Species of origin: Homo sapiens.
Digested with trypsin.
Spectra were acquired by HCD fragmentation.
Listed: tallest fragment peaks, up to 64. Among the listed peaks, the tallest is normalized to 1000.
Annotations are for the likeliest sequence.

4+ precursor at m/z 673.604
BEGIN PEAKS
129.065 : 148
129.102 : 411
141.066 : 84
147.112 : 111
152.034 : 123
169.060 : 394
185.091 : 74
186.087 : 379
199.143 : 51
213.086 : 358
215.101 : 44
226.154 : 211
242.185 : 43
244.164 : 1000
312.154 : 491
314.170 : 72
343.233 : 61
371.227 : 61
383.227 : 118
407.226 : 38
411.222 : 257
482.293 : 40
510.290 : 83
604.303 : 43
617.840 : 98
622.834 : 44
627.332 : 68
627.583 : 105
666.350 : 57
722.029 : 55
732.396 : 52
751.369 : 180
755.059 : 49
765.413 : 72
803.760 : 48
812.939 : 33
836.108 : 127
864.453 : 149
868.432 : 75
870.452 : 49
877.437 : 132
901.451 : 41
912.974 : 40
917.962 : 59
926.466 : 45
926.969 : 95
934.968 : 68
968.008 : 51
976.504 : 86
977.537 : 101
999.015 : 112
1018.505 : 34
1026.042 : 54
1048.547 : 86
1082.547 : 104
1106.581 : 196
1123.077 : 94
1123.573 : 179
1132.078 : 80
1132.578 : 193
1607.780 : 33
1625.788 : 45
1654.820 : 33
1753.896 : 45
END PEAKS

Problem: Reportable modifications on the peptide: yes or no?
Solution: No, none to report.

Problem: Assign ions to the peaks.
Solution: 129.10 (y1-18); 147.11 (y1); 169.06 (b2-17); 186.09 (b2); 226.15 (y2-18); 244.16 (y2); 312.15 (internal-PDV); 314.17 (internal-DVV); 343.23 (y3); 411.22 (internal-PDVV); 510.29 (internal-PDVVV); 627.33 (y21^4); 627.58 (y21^4 isotope); 666.35 (y16^3); 732.40 (y18^3); 765.41 (y19^3); 803.76 (y20^3); 812.94 (y13^2); 836.11 (y21^3); 870.45 (y14^2); 926.47 (y15-17^2); 926.97 (y15-17^2 isotope); 934.97 (y15^2); 999.02 (y16^2); 1048.55 (y17^2)

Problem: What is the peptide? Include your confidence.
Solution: GQPDVVVKEDEEYKRVDFSKVPK
Est. probability: 99%